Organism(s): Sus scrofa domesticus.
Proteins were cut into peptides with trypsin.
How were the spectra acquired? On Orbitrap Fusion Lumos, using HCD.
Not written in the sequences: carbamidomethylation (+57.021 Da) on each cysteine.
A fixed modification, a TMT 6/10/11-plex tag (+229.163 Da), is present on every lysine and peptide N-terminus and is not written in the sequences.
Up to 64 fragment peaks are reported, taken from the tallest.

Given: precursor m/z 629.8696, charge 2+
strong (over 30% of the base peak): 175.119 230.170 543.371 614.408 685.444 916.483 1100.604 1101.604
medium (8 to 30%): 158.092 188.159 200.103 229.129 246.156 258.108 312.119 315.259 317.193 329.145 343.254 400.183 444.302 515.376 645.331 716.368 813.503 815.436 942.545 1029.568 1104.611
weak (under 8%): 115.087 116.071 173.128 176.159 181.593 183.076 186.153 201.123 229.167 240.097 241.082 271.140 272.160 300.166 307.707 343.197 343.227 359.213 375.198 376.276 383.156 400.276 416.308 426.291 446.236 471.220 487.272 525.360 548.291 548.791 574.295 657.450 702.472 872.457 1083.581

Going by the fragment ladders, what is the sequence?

Precursor neutral mass is 1257.725 Da (m/z 629.8696, charge state 2+).

y series from the C-terminal end, starting value H2O + H+ (19.018):
y1 175.119: +156.101 = R
y2 246.156: +71.037 = A
y3 317.193: +71.037 = A
y4 446.236: +129.043 = E
y5 574.295: +128.059 = Q
y6 645.331: +71.036 = A
y7 716.368: +71.037 = A
y8 815.436: +99.068 = V
y9 916.483: +101.047 = T
Gap from the last y ion to MH+: 342.25 = L/I with the terminal +229.16

b series, read from the N-terminus, starting from a proton (1.007):
b1 343.254: +342.247 = L/I with the terminal +229.16
b2 444.302: +101.048 = T
b3 543.371: +99.069 = V
b4 614.408: +71.037 = A
b5 685.444: +71.036 = A
b6 813.503: +128.059 = Q
b7 942.545: +129.042 = E
Step from the final b ion to the whole peptide (MH+ - H2O): 298.18 = a stretch that the mass alone does not identify

Answer: the peptide is LTVAAQEAAR, with calculated mass 1257.724 Da. These steps cannot tell L from I.

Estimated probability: 99%
Fragment ions: 158.092 [y1-NH3] | 173.128 [internal TV-CO] | 175.119 [y1] | 200.103 [internal AQ] | 201.123 [internal TV] | 229.129 [y2-NH3] | 230.170 [tag ion] | 240.097 [internal QE-H2O] | 246.156 [y2] | 258.108 [internal QE] | 271.140 [internal AAQ] | 272.160 [internal TVA] | 300.166 [y3-NH3] | 315.259 [a1] | 317.193 [y3] | 329.145 [internal AQE] | 343.197 [internal TVAA] | 343.254 [b1] | 400.183 [internal AAQE] | 416.308 [a2] | 426.291 [b2-H2O] | 444.302 [b2] | 446.236 [y4] | 515.376 [a3] | 525.360 [b3-H2O] | 543.371 [b3] | 574.295 [y5] | 614.408 [b4] | 645.331 [y6] | 657.450 [a5] | 685.444 [b5] | 716.368 [y7] | 813.503 [b6] | 815.436 [y8] | 916.483 [y9] | 942.545 [b7]